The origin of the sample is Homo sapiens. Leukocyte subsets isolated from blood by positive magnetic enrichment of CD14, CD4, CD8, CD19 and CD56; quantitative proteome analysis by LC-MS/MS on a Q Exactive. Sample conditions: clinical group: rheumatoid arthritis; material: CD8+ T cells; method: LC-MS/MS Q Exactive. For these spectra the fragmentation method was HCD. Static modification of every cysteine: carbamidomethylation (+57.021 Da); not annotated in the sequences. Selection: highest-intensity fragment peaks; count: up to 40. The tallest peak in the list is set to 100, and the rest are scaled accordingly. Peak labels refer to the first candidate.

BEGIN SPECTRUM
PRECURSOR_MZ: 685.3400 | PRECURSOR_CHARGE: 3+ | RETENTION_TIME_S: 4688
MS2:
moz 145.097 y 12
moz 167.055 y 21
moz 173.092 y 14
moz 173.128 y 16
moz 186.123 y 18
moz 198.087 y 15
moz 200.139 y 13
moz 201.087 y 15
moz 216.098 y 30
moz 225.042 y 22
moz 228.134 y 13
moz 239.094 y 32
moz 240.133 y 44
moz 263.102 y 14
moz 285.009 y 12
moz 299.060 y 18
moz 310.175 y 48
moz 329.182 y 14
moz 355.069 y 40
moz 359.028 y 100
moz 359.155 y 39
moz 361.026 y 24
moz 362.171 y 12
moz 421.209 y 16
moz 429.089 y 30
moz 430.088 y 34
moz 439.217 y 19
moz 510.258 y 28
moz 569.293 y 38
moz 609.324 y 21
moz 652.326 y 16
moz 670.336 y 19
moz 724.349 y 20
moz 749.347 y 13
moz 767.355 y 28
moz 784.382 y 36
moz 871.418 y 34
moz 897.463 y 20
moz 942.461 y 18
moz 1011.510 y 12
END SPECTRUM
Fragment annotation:
- 310.175: y2 +KY
- 439.217: y3 +E
- 510.258: y4 +A
- 609.324: y5 +V
- 724.349: y6 +D
- 871.418: y7 +F
- 942.461: y8 +A
- 359.155: b3 +KDD
- 569.293: b5 +PL
- 670.336: b6 +T
- 784.382: b7 +N
- 897.463: b8 +L
- 1011.510: b9 +N
- 421.209: y3-H2O
- 652.326: b6-H2O
- 767.355: b7-NH3
- 145.097: int(TA-CO)
- 173.092: int(TA)
- 198.087: int(TN-H2O)
- 200.139: int(NL-CO)
- 201.087: int(AE)
- 216.098: int(TN)
- 228.134: int(NL)
- 263.102: int(FD)
- 329.182: int(LTN)
- 362.171: int(FDV)
Shortlist:
1) KDDPLTNLNTAFDVAEKY, probability 99%
Matched intensity: 57%
Bonds covered: 13 of 17
Protein match: Alpha-actinin-1 (ACTN1, P12814)
Residues: 198-215
Organism: Homo sapiens
Observed mass: 2052.998 Da
Order not shown by the fragments: K1-D3, P4-L5, K17-Y18